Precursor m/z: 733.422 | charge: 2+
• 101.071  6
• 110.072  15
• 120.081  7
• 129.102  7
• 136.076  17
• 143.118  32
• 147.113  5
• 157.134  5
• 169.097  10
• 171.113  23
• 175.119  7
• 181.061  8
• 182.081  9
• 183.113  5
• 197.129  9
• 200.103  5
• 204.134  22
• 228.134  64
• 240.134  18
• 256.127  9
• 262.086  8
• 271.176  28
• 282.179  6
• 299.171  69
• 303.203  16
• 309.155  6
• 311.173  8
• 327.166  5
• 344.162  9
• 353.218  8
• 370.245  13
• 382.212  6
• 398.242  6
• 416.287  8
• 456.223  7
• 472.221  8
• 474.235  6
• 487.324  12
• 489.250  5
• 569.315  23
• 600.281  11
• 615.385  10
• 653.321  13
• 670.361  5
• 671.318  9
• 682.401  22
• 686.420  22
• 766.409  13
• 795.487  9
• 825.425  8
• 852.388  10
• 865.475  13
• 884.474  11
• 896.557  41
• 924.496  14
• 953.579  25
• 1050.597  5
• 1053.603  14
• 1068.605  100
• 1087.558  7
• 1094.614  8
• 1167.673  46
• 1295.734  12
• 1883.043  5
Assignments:
1068.605  y11
299.171  b4
228.134  b3
1167.673  y12
896.557  y9
143.118  a2
271.176  a4
953.579  y10
171.113  b2
686.420  y7
204.134  y2
303.203  y3
370.245  a5
1295.734  y14
487.324  y5
615.385  y6
416.287  y4
129.102  y1-H2O
282.179  internal PIA
101.071  immonium Q
398.242  b5
200.103  internal AQ
147.113  y1
Interpretation: AVGAVN(+0.98)GPIAQAIVGK
Confidence: almost certain, 99%
Modifications: deamidation on N6; Theoretical neutral mass: 1464.8300 Da; Explained intensity: 59%; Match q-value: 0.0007; Organism: Enterobacter cloacae; Residues whose order the peaks leave open: A1-V2, P8-I9

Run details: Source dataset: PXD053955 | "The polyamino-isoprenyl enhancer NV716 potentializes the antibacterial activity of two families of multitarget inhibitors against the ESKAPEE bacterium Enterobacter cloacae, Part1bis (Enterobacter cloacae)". The sample was sourced from Enterobacter cloacae. The protein sample was treated with trypsin for digestion. Spectra from Q Exactive Plus. Fragments with a clear isotope pattern were recalculated as singly charged ions.